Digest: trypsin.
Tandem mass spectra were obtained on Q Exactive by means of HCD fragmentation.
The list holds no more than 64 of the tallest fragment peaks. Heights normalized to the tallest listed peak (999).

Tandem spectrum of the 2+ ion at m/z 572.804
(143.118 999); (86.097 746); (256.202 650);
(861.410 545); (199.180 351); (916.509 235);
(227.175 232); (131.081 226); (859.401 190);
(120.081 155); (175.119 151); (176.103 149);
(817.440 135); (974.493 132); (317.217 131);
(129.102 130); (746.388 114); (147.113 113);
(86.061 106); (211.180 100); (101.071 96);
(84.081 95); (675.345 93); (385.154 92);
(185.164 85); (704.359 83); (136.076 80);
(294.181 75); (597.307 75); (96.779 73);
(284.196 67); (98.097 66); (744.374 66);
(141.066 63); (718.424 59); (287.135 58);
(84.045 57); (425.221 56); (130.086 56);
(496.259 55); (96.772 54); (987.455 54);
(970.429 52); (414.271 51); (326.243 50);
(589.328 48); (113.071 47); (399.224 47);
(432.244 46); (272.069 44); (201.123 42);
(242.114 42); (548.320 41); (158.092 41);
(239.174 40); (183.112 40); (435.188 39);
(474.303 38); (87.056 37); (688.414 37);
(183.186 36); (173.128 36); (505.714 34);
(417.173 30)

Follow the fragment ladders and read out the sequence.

At charge 2+, a precursor m/z of 572.804 gives a neutral mass of 1143.593 Da.

We read the y series from the C-terminus, starting from water plus a proton (19.018):
y1 147.113: +128.095 = K
y3 317.217: +170.104 = possibly A + V, or G + L/I (order not shown)
y4 432.244: +115.027 = D
y6 675.345: +243.101 = possibly D + Q, or E + N, or G + W (order not shown)
y7 746.388: +71.043 = A
y8 861.410: +115.022 = D
y9 974.493: +113.083 = L/I
Taking the last y ion from MH+ leaves 170.11 = L/I with the terminal +57.02

The b series goes from the N-terminus, and its starting value is a proton (1.007):
b ion 284.196: +283.189 = an unresolved gap
b ion 399.224: +115.028 = D

What the steps support is (+57.02)-LLDA[243.101 Da]D[170.104 Da]K; they leave the rest open. L = Leu or Ile.

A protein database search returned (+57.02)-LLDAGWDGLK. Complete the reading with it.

243.101 Da is GW, whose residues add up to 243.101.
170.104 Da is GL, whose residues add up to 170.106.
The peptide's calculated mass is 1143.592 Da.

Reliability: 0.85
Peak labels:
mz,ion
84.081,Imm-K-17
86.097,Imm-L/I
129.102,y1-18
130.086,y1-17
143.118,a1
147.113,y1
256.202,a2
284.196,b2
317.217,y3
399.224,b3
432.244,y4
675.345,y6
746.388,y7
861.410,y8
974.493,y9